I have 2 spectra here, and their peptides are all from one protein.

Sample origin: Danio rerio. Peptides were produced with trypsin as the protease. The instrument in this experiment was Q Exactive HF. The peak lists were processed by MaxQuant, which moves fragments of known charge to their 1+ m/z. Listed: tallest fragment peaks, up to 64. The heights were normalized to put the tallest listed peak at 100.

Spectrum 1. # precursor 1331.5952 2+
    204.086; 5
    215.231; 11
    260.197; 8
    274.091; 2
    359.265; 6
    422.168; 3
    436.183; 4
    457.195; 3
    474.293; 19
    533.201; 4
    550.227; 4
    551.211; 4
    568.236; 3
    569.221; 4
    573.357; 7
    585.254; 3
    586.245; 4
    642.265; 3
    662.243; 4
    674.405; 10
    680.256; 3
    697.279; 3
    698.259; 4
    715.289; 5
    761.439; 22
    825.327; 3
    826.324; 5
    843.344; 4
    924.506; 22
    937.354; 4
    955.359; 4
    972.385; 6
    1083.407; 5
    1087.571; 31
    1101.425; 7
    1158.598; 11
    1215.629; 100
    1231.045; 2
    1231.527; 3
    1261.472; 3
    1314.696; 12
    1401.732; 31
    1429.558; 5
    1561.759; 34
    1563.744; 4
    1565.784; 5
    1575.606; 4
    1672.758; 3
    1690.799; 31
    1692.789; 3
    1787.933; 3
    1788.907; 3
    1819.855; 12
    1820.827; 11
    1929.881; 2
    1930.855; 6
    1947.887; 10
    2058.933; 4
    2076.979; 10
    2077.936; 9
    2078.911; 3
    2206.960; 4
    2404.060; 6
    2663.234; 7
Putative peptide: NSGPTEEQEEC[Carbamidomethyl]SVGAYYSTVDVIK
Confidence in the match: firm, 99%
Identified fragments:
* 1215.629 = y11
* 1561.759 = y14
* 1690.799 = y15
* 1087.571 = y9
* 1401.732 = y13
* 761.439 = y7
* 924.506 = y8
* 474.293 = y4
* 1819.855 = y16
* 1314.696 = y12
* 1158.598 = y10
* 674.405 = y6
* 1947.887 = y17
* 2076.979 = y18
* 260.197 = y2
* 573.357 = y5
* 1101.425 = b10
* 359.265 = y3
* 972.385 = b9
* 1930.855 = y17-NH3
* 2404.060 = y21
* 1429.558 = b13-H2O
* 715.289 = b7
* 1083.407 = b10-H2O
* 826.324 = b8-NH3
* 843.344 = b8
* 955.359 = b9-NH3
* 586.245 = b6
* 698.259 = b7-NH3
* 2058.933 = y18-H2O
* 569.221 = b6-NH3
* 1575.606 = b15
* 585.254 = internal PTEEQ
* 568.236 = b6-H2O
* 825.327 = b8-H2O
* 457.195 = b5
* 697.279 = b7-H2O
* 1261.472 = b11
* 1672.758 = y15-H2O
* 1231.045 = y22^2
* 1929.881 = y17-H2O

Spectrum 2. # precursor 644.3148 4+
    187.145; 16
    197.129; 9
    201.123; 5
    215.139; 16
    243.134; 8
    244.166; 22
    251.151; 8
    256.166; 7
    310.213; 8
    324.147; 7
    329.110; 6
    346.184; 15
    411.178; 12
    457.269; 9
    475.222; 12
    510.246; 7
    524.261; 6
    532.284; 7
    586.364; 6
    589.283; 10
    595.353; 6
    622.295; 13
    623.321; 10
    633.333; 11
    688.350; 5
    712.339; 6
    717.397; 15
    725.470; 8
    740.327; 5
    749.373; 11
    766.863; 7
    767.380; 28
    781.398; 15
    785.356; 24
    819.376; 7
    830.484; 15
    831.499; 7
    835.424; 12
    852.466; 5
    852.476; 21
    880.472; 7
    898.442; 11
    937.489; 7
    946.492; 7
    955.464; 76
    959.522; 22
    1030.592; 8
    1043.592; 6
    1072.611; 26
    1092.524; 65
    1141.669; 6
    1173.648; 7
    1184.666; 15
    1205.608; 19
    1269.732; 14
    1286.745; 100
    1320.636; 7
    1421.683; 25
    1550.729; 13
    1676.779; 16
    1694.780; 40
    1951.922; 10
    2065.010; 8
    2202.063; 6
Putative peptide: VSWHLSGLGSETDIHGLYFEGNR
Confidence in the match: firm, 99%
Identified fragments:
* 955.464 = y8
* 1092.524 = y9
* 1694.780 = y15
* 767.380 = b7
* 1421.683 = y12
* 785.356 = y6
* 852.476 = a8
* 1205.608 = y10
* 346.184 = y3
* 622.295 = y5
* 1550.729 = y13
* 475.222 = y4
* 411.178 = internal SWH
* 749.373 = b7-H2O
* 898.442 = y7
* 1951.922 = y18
* 251.151 = internal HL
* 2065.010 = y19
* 324.147 = internal WH
* 766.863 = y13-H2O^2
* 819.376 = y14^2
* 1320.636 = y11
* 510.246 = b4
* 937.489 = b9
* 880.472 = b8
* 2202.063 = y20
* 524.261 = internal SWHL
* 201.123 = internal LS

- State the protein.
  ferroxidase (cp, Q7ZU12).

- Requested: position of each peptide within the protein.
  VSWHLSGLGSETDIHGLYFEGNR (655-677), NSGPTEEQEECSVGAYYSTVDVIK (877-900).

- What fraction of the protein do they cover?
  Coverage = 47/1087 residues = 4%.